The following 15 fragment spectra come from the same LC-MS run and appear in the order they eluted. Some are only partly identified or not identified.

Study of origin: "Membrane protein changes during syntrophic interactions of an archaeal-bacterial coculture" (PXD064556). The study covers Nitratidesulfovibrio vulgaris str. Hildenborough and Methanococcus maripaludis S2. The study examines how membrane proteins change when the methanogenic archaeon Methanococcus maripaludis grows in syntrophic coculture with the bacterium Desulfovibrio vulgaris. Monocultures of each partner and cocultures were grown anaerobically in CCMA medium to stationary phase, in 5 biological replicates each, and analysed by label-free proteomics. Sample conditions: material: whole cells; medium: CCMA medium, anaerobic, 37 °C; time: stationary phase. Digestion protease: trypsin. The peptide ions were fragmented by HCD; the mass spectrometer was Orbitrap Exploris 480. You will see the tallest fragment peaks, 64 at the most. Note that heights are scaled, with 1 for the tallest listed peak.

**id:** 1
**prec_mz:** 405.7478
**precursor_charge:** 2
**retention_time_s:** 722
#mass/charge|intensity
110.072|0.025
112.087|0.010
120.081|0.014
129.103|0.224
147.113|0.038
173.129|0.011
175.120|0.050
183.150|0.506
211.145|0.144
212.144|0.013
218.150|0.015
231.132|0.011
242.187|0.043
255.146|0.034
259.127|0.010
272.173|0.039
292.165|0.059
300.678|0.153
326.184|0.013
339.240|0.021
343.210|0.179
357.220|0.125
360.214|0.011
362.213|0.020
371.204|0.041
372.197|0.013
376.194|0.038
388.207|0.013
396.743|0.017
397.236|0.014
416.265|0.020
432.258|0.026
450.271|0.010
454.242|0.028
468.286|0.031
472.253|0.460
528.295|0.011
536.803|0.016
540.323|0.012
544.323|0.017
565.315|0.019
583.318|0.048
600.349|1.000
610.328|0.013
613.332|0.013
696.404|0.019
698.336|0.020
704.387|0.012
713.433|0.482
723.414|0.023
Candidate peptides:
#1 PLKEAPR | high
Chemical formula: C36H63N11O10; Peptide ends: one end was not made by the enzyme
Annotated peaks: 112.087 (immonium R-NH3), 175.120 (y1), 183.150 (a2), 211.145 (b2), 242.187 (int LK), 255.146 (y2-NH3), 272.173 (y2), 292.165 (y5-NH3++), 300.678 (y5++), 326.184 (y3-NH3), 339.240 (b3), 343.210 (y3), 357.220 (y6++), 396.743 (precursor-H2O++), 397.236 (precursor-NH3++), 450.271 (b4-H2O), 454.242 (y4-H2O), 468.286 (b4), 472.253 (y4), 583.318 (y5-NH3), 600.349 (y5), 696.404 (y6-NH3), 713.433 (y6)

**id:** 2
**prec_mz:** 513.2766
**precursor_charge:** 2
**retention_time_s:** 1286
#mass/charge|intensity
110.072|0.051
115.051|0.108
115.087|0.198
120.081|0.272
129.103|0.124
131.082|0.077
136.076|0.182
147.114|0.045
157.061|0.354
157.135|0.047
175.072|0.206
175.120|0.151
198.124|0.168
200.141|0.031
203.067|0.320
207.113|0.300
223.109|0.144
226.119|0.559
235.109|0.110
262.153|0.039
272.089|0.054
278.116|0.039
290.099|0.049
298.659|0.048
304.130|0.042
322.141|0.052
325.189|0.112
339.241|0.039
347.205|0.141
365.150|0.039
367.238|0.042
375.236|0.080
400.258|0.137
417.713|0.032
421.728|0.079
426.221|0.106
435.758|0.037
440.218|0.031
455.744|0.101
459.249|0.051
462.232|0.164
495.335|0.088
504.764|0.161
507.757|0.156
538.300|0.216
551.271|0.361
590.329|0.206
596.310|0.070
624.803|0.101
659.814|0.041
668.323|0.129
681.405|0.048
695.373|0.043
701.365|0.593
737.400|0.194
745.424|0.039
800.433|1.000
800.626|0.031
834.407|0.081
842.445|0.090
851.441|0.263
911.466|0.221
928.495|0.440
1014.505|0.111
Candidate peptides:
#1 PQVYYLSR | high
Chemical formula: C48H72N12O13; Peptide ends: one end was not made by the enzyme
Annotated peaks: 136.076 (immonium Y), 175.120 (y1), 198.124 (a2), 226.119 (b2), 262.153 (y2), 325.189 (b3), 375.236 (y3), 440.218 (int YYL), 455.744 (y7-H2O++), 504.764 (precursor-NH3++), 538.300 (y4), 701.365 (y5), 800.433 (y6), 834.407 (b7-NH3), 851.441 (b7), 911.466 (y7-NH3), 928.495 (y7)

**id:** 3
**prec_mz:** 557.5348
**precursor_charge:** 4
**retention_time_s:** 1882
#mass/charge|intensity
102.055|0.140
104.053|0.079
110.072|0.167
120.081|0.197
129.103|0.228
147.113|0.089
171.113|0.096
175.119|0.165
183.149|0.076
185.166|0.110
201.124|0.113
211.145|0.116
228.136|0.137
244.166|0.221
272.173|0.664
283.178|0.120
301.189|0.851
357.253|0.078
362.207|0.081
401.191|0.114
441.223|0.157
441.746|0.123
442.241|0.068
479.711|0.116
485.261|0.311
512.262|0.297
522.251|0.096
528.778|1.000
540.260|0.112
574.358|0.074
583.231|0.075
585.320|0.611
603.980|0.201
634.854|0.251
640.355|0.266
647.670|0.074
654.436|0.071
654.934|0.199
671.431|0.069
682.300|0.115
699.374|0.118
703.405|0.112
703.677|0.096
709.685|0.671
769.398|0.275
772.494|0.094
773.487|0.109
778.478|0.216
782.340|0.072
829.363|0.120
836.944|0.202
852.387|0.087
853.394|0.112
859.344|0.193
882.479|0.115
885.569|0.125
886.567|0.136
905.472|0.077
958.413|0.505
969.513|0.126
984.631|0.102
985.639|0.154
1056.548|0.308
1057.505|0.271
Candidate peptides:
#1 VGEMHGAFEVISSLEKAHER isolated at M+1 | high
Chemical formula: C96H152N28O31S
Annotated peaks: 102.055 (immonium E), 104.053 (immonium M), 110.072 (immonium H), 120.081 (immonium F), 129.103 (a2), 175.119 (y1), 201.124 (int IS), 441.223 (y3), 441.746 (y7++), 479.711 (b9++), 485.261 (y8++), 512.262 (y4), 528.778 (y9++), 585.320 (y10++), 603.980 (y16+++), 634.854 (y11++), 640.355 (y5), 682.300 (b7), 699.374 (y12++), 709.685 (y19+++), 769.398 (y6), 829.363 (b8), 836.944 (y15++), 882.479 (y7), 905.472 (y16++), 958.413 (b9), 969.513 (y8), 1056.548 (y9)

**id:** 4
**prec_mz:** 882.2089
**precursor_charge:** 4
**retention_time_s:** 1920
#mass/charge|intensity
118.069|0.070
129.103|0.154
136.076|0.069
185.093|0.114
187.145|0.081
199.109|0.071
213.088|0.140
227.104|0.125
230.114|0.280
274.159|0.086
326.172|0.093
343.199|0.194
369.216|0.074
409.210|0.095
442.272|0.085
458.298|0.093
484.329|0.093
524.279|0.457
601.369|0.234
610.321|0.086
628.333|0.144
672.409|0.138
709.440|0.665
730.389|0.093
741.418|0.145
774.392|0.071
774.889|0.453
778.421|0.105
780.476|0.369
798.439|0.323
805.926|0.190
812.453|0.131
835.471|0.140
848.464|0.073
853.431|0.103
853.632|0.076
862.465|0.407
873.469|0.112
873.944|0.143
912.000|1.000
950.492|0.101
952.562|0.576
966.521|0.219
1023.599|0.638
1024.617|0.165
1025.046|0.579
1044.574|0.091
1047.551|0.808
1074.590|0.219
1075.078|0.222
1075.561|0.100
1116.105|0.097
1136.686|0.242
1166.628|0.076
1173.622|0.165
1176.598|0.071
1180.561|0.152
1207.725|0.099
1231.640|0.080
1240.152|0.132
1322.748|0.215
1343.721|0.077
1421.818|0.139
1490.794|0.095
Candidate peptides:
#1 AVFVVDRN(deam)GTITHAQIVPEVTTEPDYAGAIAAAK | medium
Annotated peaks: 129.103 (y1-H2O), 136.076 (immonium Y), 185.093 (int PD-CO), 199.109 (int PE-CO), 213.088 (int PD), 227.104 (int PE), 326.172 (int VPE), 343.199 (y4-NH3), 524.279 (y11++), 601.369 (y7), 672.409 (y8), 805.926 (b15++), 835.471 (y9), 862.465 (b16++), 912.000 (b17++), 950.492 (y10), 1025.046 (b19++), 1047.551 (y11), 1074.590 (b20++), 1116.105 (b21-H2O++), 1166.628 (b22-H2O++), 1173.622 (b11), 1176.598 (y12), 1231.640 (b23-NH3++), 1240.152 (b23++)

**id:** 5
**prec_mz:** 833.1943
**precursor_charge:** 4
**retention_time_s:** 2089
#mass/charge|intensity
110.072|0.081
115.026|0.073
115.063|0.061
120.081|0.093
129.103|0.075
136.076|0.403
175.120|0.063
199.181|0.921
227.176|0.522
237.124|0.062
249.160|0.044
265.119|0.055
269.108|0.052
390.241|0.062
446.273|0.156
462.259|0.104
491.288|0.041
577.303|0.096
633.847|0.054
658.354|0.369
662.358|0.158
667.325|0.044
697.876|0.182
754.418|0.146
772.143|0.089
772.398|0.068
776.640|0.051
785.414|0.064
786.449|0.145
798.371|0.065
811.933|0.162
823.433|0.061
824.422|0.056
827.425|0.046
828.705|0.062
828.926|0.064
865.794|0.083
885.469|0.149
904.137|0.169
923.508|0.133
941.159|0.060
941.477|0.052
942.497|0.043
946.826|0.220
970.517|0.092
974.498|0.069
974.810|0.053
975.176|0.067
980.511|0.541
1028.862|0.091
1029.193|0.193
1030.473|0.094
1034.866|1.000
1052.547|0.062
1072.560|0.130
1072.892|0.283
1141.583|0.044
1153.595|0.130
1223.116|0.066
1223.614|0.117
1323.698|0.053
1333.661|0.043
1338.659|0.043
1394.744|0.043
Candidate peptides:
#1 LLYTQDQLREEGLFDIAGITEHKPDVATR isolated at M+1 | fairly high
Chemical formula: C147H234N40O48
Annotated peaks: 110.072 (immonium H), 120.081 (immonium F), 136.076 (immonium Y), 175.120 (y1), 199.181 (a2), 227.176 (b2), 237.124 (int YT-CO), 265.119 (int YT), 390.241 (b3), 446.273 (y4), 462.259 (y8++), 491.288 (b4), 577.303 (y10++), 633.847 (y11++), 658.354 (y6), 662.358 (y12++), 697.876 (y13++), 754.418 (y14++), 785.414 (y21+++), 786.449 (y7), 811.933 (y15++), 865.794 (y23+++), 885.469 (y16++), 904.137 (y24+++), 923.508 (y8), 946.826 (y25+++), 970.517 (y18++), 980.511 (y26+++), 1034.866 (y27+++), 1052.547 (y9), 1072.560 (y28+++), 1072.892 (y28+++ 13C), 1153.595 (y10), 1323.698 (y12), 1394.744 (y13)

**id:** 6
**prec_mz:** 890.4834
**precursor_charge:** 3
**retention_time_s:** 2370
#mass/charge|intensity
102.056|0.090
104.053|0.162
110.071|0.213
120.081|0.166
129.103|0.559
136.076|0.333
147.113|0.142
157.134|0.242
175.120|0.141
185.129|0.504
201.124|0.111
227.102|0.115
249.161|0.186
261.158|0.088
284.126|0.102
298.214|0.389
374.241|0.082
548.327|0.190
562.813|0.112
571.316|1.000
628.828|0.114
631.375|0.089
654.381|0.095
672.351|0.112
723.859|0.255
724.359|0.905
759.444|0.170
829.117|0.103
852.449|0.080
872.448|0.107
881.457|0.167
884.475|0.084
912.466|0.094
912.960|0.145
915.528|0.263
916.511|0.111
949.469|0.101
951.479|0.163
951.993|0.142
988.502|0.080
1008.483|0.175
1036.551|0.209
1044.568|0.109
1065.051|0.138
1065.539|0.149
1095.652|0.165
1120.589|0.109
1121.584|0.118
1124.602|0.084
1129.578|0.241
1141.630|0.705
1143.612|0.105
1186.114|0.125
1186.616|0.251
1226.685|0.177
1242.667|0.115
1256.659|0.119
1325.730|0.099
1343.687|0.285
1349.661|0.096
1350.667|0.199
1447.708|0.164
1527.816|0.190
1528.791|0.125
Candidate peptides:
#1 IALLENLAKEMVSDPEGVQEKLNK isolated at M+1 | high
Chemical formula: C116H198N30O39S
Annotated peaks: 102.056 (immonium E), 104.053 (immonium M), 129.103 (y1-H2O), 147.113 (y1), 157.134 (a2), 185.129 (b2), 227.102 (int PE), 261.158 (y2), 284.126 (int PEG), 298.214 (b3), 374.241 (y3), 548.327 (b10++), 571.316 (y10++), 628.828 (y11++), 631.375 (y5), 654.381 (b6), 672.351 (y12++), 759.444 (y6), 852.449 (y23+++), 884.475 (precursor-NH3+++), 915.528 (y8), 951.479 (y17++), 1044.568 (y9), 1065.051 (y19++), 1095.652 (b10), 1124.602 (y10-NH3), 1129.578 (y20++), 1141.630 (y10), 1186.114 (y21++), 1186.616 (y21++ 13C), 1226.685 (b11), 1242.667 (y22++), 1256.659 (y11), 1343.687 (y12), 1527.816 (b14)

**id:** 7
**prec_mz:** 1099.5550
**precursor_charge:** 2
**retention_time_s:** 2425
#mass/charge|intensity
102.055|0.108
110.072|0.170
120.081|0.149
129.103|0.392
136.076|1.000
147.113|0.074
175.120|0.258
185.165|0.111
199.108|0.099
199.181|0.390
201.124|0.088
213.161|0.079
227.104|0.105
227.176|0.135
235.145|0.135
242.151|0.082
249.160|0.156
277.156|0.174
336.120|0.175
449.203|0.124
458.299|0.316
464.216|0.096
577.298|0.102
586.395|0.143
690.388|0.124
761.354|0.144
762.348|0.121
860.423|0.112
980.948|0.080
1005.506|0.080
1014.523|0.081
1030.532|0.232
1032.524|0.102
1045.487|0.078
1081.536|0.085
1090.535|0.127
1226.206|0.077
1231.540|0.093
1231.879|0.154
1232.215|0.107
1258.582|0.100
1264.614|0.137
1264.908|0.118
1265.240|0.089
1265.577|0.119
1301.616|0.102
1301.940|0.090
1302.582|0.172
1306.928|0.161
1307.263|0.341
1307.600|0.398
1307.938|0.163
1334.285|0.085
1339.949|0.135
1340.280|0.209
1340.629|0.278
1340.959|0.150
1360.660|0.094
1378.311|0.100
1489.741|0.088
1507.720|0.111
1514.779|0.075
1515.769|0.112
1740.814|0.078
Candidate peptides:
#1 KGYDIIFTTSFGYMDPTIK isolated at M+1 | fairly high
Chemical formula: C103H153N21O30S
Annotated peaks: 120.081 (immonium F), 129.103 (y1-H2O), 136.076 (immonium Y), 147.113 (y1), 336.120 (int GYD), 449.203 (int GYDI), 458.299 (y4), 464.216 (b4), 577.298 (b5), 690.388 (b6), 1090.535 (precursor-NH3++), 1360.660 (y12), 1507.720 (y13)

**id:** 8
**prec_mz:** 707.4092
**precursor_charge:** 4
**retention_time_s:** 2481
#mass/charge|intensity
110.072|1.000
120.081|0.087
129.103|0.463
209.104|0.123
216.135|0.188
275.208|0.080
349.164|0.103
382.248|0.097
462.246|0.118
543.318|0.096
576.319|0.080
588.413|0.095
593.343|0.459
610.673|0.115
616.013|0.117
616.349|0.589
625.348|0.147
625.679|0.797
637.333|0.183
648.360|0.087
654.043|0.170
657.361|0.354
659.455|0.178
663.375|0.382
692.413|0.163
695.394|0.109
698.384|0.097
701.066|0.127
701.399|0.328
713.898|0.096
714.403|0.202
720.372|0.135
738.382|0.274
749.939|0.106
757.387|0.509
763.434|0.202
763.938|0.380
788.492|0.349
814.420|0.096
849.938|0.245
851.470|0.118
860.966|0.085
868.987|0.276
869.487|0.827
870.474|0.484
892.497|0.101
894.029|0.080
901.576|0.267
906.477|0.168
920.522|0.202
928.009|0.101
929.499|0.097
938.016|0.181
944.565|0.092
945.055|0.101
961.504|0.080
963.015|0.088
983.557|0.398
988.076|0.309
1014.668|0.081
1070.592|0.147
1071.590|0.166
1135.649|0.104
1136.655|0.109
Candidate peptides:
#1 HAVTIDTLSTTTEKEALLLEASLIKK isolated at M+1 | high
Chemical formula: C125H217N31O42
Annotated peaks: 110.072 (immonium H), 129.103 (y1-H2O), 209.104 (b2), 275.208 (y2), 588.413 (y5), 637.333 (b6), 659.455 (y6), 720.372 (b7-H2O), 738.382 (b7), 788.492 (y7), 814.420 (b15++), 849.938 (b16++), 851.470 (b8), 894.029 (y16++), 901.576 (y8), 906.477 (b17++), 944.565 (y17++), 963.015 (b18++), 988.076 (y18++), 1014.668 (y9)

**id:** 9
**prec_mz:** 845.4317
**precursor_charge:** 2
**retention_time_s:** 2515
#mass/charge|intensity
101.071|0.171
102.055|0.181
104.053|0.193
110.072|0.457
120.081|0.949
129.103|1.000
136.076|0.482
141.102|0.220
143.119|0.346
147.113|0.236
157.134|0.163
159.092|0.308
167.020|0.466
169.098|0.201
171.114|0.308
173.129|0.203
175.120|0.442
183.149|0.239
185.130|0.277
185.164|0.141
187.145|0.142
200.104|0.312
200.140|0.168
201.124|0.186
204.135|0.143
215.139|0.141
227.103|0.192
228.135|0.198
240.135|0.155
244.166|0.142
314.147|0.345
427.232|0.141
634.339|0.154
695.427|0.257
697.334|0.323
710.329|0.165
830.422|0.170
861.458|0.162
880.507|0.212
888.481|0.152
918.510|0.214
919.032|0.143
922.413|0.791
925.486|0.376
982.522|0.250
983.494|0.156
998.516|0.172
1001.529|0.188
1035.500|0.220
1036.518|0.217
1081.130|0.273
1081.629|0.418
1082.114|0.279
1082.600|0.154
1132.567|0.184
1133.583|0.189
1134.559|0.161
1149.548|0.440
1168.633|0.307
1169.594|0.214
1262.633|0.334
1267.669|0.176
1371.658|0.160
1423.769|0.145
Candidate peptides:
#1 AQNILNLPDMFAEGR isolated at M+1 | high
Chemical formula: C73H117N21O23S
Annotated peaks: 101.071 (immonium Q), 102.055 (immonium E), 104.053 (immonium M), 120.081 (immonium F), 175.120 (y1), 200.104 (b2), 314.147 (b3), 427.232 (b4), 710.329 (y6), 922.413 (y8), 1035.500 (y9), 1149.548 (y10), 1262.633 (y11)

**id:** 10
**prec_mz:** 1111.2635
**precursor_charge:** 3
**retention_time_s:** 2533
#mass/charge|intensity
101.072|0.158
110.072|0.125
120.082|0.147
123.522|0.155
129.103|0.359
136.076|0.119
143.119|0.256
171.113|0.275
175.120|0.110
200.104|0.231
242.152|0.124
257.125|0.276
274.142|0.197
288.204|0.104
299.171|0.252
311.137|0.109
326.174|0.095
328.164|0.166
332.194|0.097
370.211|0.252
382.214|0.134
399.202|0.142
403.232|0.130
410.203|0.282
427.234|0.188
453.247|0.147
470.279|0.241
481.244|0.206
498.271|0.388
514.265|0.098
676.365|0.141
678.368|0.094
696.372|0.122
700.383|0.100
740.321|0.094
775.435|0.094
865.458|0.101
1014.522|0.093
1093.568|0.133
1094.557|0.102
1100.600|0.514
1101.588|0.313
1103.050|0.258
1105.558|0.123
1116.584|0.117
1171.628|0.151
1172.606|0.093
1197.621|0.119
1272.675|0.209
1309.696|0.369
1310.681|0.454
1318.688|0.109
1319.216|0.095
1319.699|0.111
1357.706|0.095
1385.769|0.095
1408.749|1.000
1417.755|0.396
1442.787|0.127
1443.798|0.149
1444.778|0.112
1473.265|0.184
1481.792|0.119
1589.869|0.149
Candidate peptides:
#1 AVAQGAPTP(ox)ESTFVLEKFGLTAPEVVSSVAGQK | medium
Annotated peaks: 101.072 (immonium Q), 120.082 (immonium F), 129.103 (y1-H2O), 143.119 (a2), 171.113 (b2), 200.104 (int AQ), 242.152 (b3), 257.125 (int AQG), 274.142 (int VSS), 299.171 (int VAQ), 326.174 (int PEV), 328.164 (int AQGA), 332.194 (y3), 370.211 (b4), 403.232 (y4), 410.203 (b5-NH3), 427.234 (b5), 481.244 (b6-NH3), 498.271 (b6), 676.365 (y7), 678.368 (b8-H2O), 696.372 (b8), 775.435 (y8), 1100.600 (y11), 1116.584 (b22++), 1171.628 (y12), 1272.675 (y13), 1309.696 (y25-H2O++), 1318.688 (y25++), 1319.699 (b26-H2O++), 1385.769 (y14), 1408.749 (y27-H2O++), 1417.755 (y27++), 1442.787 (y15), 1443.798 (y15 13C), 1444.778 (y28-NH3++), 1473.265 (y29-NH3++), 1481.792 (y29++), 1589.869 (y16)

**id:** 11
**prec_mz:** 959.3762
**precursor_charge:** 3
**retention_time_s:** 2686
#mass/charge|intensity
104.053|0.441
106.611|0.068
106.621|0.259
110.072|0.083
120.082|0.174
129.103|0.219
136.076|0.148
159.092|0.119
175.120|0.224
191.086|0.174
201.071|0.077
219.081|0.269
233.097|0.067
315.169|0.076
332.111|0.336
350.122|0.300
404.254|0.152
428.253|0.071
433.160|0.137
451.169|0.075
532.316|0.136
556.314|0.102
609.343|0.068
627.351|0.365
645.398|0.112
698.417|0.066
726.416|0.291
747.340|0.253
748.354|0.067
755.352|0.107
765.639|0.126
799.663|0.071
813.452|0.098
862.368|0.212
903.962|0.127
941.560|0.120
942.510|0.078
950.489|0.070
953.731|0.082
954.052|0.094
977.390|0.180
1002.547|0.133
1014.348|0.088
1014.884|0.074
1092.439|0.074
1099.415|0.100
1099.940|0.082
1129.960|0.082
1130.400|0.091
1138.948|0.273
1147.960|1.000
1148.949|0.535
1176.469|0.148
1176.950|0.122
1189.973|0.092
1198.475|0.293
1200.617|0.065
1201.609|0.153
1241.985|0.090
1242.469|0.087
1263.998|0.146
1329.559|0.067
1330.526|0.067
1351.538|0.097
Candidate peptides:
#1 MSMMTPGLFAWYASGDDDDANNGSER + a calcium ion in place of two protons (+37.947 Da) (site open) | low
Annotated peaks: 104.053 (immonium M), 120.082 (immonium F), 136.076 (immonium Y), 159.092 (immonium W), 175.120 (y1), 191.086 (a2), 201.071 (b2-H2O), 219.081 (b2), 233.097 (int MT), 332.111 (b3-H2O), 350.122 (b3), 451.169 (int SMMT), 747.340 (y7), 862.368 (y8), 977.390 (y9), 1099.415 (y20++), 1138.948 (y21-H2O++), 1147.960 (y21++), 1189.973 (y22-NH3++), 1198.475 (y22++), 1263.998 (y23++)

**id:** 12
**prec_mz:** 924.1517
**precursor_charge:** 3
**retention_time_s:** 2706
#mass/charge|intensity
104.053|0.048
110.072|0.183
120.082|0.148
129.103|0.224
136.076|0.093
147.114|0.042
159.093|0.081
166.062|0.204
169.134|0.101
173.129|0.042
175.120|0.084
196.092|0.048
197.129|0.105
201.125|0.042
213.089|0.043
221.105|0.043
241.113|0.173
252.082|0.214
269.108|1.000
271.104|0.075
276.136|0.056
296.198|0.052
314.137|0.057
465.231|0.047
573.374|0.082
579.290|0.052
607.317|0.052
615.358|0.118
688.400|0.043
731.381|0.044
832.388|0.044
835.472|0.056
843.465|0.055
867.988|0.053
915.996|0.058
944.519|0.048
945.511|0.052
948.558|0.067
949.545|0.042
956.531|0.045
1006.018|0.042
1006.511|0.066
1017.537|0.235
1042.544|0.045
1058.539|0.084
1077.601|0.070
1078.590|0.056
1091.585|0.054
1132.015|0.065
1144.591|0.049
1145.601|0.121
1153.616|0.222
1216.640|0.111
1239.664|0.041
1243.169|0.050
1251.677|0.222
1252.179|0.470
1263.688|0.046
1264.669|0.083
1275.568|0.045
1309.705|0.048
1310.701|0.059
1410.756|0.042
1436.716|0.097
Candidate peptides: unidentified

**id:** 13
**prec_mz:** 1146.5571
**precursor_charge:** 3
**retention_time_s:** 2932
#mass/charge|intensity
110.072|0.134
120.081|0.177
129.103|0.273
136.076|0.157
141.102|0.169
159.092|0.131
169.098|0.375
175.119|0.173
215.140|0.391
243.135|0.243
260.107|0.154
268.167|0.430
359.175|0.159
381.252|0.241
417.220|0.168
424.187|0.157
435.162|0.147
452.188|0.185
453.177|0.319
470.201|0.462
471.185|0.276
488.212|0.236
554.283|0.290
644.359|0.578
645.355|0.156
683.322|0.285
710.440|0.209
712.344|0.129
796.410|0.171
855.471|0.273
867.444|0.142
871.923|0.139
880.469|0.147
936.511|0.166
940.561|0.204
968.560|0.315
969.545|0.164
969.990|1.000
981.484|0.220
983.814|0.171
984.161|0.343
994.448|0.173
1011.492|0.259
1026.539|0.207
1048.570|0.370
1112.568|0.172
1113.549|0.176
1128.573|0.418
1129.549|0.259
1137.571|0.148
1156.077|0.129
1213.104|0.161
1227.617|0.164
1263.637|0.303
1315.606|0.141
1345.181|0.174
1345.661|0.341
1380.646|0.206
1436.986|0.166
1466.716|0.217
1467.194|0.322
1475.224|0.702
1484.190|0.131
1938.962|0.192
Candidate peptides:
#1 ASGNGTPYYTNSTALPVGLTEDVFNALEHQNR isolated at M+1 | fairly high
Chemical formula: C149H226N42O52
Annotated peaks: 110.072 (immonium H), 120.081 (immonium F), 136.076 (immonium Y), 175.119 (y1), 215.140 (int LT), 243.135 (int LE), 381.252 (int ALPV), 417.220 (y3), 424.187 (int PYY), 470.201 (b6-H2O), 471.185 (b6-NH3), 488.212 (b6), 554.283 (y4), 683.322 (y5), 796.410 (y6), 867.444 (y7), 871.923 (y15++), 969.990 (y17++), 981.484 (y8), 1026.539 (y18++), 1112.568 (y20++), 1128.573 (y9), 1156.077 (y21++), 1213.104 (y22++), 1227.617 (y10), 1263.637 (y23++), 1345.181 (y24++), 1466.716 (y26-NH3++), 1475.224 (y26++), 1938.962 (y17)

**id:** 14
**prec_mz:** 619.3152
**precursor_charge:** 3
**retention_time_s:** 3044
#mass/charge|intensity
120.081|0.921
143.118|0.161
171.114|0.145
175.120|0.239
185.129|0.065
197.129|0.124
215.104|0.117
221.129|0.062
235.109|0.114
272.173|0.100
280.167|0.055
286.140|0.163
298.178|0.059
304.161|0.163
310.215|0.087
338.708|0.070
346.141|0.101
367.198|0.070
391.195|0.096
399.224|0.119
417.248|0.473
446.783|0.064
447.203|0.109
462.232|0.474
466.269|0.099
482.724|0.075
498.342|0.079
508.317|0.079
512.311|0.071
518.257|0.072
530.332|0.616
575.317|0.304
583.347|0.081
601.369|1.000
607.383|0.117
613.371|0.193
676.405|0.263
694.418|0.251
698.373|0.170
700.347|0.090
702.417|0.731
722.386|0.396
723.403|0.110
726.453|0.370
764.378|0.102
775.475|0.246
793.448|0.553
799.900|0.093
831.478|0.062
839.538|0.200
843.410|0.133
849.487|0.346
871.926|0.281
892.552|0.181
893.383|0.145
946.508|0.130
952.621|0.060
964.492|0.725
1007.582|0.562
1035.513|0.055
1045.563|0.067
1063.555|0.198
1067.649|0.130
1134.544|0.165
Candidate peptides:
#1 LGSAQDIADAVAFLASER with a sodium ion in place of a proton (+21.982 Da); the site is not settled | fairly high
Annotated peaks: 120.081 (immonium F), 143.118 (a2), 171.114 (b2), 175.120 (y1), 304.161 (y2), 391.195 (y3), 462.232 (y4), 575.317 (y5), 700.347 (y13++), 722.386 (y6), 764.378 (y14++), 799.900 (y15++), 843.410 (y16++), 871.926 (y17++), 946.508 (y9-NH3), 1134.544 (b12)

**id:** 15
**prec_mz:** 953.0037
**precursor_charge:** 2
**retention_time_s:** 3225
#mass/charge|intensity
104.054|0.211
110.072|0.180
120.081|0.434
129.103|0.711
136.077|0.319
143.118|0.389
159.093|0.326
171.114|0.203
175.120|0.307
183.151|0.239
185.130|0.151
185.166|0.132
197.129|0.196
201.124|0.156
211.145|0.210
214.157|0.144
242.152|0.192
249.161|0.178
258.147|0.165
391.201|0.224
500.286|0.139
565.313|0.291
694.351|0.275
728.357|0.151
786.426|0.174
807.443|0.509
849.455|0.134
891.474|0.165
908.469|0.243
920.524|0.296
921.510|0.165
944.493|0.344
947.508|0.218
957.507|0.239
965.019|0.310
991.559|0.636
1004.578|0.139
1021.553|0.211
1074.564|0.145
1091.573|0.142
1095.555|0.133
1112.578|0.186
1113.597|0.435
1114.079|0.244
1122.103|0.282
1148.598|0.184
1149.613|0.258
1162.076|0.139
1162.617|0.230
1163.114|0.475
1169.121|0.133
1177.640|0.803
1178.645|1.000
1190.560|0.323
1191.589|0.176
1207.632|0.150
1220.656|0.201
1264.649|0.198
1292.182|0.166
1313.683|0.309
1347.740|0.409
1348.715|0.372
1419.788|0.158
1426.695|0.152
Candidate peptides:
#1 AVSN(deam)GGAGLWALLEYAGVR | fairly high
Chemical formula: C86H133N23O26
Annotated peaks: 136.077 (immonium Y), 143.118 (a2), 159.093 (immonium W), 171.114 (b2), 175.120 (y1), 242.152 (int AGL), 258.147 (b3), 391.201 (int YAGV), 565.313 (y5), 694.351 (y6), 728.357 (b9), 807.443 (y7), 908.469 (y18-H2O++), 920.524 (y8), 944.493 (precursor-NH3++), 991.559 (y9), 1177.640 (y10), 1178.645 (y10 13C), 1347.740 (y12)